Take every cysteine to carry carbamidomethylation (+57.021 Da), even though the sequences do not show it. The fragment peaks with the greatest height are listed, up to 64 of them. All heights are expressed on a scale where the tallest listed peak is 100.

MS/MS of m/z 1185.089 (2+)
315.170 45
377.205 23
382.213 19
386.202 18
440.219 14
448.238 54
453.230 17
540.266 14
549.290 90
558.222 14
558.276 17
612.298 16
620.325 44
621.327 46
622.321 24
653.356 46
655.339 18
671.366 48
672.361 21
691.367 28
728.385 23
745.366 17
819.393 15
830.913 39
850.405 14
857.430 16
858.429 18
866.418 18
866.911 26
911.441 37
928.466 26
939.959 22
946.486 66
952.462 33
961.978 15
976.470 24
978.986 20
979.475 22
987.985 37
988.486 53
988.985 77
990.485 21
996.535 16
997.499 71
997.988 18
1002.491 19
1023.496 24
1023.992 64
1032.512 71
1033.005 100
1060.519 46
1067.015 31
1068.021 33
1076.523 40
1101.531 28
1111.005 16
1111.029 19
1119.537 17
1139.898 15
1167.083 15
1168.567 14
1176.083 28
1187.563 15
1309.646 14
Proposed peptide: ELLDSLGEAMIHNPSAAATAASSI
Probability correct: 99%
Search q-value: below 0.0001
From protein: ABC transporter domain-containing protein (EDS130_LOCUS20895, A0A815NZZ1)
Residues: 935-958
Observed mass: 2368.163 Da
Order not fixed by the main ion series: E1-S5, M10-H12, P14-A16
Annotated peaks: {"315.170": "internal AAAT", "377.205": "y4", "448.238": "y5", "453.230": "b4-H2O", "540.266": "b5-H2O", "549.290": "y6", "558.276": "b5", "620.325": "y7", "653.356": "b6-H2O", "655.339": "b12++", "671.366": "b6", "691.367": "y8", "728.385": "b7", "830.913": "b16-H2O++", "857.430": "b8", "866.418": "b17-H2O++", "866.911": "b17-NH3++", "928.466": "b9", "946.486": "y11", "952.462": "b19-H2O++", "987.985": "b20-H2O++", "988.486": "b20-NH3++", "988.985": "b20-NH3++ isotope", "1023.496": "b21-H2O++", "1023.992": "b21-NH3++", "1032.512": "b21++", "1033.005": "b21++ isotope", "1060.519": "y12", "1067.015": "b22-H2O++", "1111.029": "b23-NH3++", "1119.537": "b23++", "1176.083": "prec-H2O++", "1309.646": "b12"}

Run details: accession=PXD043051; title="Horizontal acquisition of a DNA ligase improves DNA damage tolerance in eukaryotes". Taxon: Adineta vaga. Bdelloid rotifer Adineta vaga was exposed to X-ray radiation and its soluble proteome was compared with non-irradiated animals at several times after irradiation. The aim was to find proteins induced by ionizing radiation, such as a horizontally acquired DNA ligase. Experimental condition: material: whole animal soluble protein extract. Enzymatic digestion was performed using trypsin. The data come from timsTOF Pro.